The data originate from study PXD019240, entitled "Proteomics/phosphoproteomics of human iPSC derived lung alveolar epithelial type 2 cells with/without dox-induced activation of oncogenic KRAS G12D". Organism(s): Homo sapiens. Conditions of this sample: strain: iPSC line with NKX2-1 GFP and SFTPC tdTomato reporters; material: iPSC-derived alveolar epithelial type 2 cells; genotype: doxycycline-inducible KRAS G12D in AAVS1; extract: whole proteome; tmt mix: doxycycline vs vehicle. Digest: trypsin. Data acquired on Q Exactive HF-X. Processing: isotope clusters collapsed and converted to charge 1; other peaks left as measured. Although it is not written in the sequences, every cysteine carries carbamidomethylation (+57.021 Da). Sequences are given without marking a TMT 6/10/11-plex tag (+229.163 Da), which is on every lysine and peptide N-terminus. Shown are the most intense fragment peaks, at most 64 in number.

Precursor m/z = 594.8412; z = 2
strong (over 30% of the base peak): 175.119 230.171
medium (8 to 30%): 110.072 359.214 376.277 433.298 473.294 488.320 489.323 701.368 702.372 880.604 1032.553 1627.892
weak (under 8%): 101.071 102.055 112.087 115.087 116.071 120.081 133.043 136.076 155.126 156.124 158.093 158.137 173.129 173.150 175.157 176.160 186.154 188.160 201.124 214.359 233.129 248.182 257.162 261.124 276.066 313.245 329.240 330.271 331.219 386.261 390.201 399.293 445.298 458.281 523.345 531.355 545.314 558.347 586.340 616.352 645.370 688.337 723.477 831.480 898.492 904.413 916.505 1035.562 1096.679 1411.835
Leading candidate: EVQDLTVR, 95%
PTMs: only the fixed ones | Calculated monoisotopic mass: 1187.6713 Da | Precursor error: -2.9 ppm | Explained intensity: 40% | Bond coverage: 5 of 7 | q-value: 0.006 | Protein's organism: Homo sapiens | Precursor neutral mass: 1187.668 Da | Order not shown by the fragments: L5-V7
Fragment ions: 101.071 = imm(Q) | 102.055 = imm(E) | 112.087 = imm(R-17) | 158.093 = y(1)-17 | 175.119 = y(1) | 230.171 = intact tag | 257.162 = y(2)-17 | 331.219 = a(1) | 359.214 = b(1) | 458.281 = b(2) | 488.320 = y(4) | 558.347 = a(3) | 586.340 = b(3) | 701.368 = b(4)